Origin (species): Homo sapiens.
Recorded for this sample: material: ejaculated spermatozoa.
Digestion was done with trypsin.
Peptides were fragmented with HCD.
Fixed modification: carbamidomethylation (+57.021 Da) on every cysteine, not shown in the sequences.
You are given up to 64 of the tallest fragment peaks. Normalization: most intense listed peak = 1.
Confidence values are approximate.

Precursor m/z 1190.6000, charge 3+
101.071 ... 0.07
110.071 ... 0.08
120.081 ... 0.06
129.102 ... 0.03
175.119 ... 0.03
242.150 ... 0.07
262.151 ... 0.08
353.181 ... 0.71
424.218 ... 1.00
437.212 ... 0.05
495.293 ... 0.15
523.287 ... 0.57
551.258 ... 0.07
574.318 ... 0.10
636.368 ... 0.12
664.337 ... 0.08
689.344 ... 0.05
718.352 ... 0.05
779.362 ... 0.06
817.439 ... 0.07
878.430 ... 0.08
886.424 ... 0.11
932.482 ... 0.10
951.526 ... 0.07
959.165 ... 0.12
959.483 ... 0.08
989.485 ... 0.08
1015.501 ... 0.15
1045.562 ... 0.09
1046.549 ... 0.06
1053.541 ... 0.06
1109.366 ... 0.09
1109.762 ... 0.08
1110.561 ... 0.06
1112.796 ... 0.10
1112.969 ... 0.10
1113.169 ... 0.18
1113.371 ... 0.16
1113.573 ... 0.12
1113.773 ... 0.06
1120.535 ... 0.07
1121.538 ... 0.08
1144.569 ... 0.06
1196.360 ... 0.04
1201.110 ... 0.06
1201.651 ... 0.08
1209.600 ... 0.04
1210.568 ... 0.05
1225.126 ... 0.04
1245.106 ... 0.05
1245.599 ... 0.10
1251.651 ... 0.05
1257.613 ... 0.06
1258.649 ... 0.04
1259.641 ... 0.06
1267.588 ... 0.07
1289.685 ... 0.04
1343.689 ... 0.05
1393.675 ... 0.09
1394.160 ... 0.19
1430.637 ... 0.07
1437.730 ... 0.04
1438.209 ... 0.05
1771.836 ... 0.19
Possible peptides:
* Q(+0.98)LQAVLQWIAASQFNVPMLYFMGDKDGQLEK - uncertain, 60%
* QLQAVLQ(+0.98)WIAASQFNVPMLYFMGDKDGQLEK - outside chance, 10%
* QLQAVLQWIAASQFN(+0.98)VPMLYFMGDKDGQLEK - outside chance, 10%
* QLQAVLQWIAASQ(+0.98)FNVPMLYFMGDKDGQLEK - outside chance, 5%
* something else - outside chance, 15%
These differ only in where the modification sits.
Fragment assignments, taking the likeliest candidate: y5 (574.318) | y6 (689.344) | y7 (817.439) | y8 (932.482) | y9 (989.485) | y10 (1120.535) | y11 (1267.588) | y12 (1430.637) | y15 (1771.836) | y15²⁺ (886.424) | y21²⁺ (1209.600) | y22²⁺ (1245.106) | y1-H2O (129.102) | y19-H2O²⁺ (1121.538) | b3-H2O (353.181) | b4-H2O (424.218) | b5-H2O (523.287) | b6-H2O (636.368) | int(LQ) (242.150) | immonium Q (101.071) | immonium F (120.081) | y22²⁺ 13C (1245.599)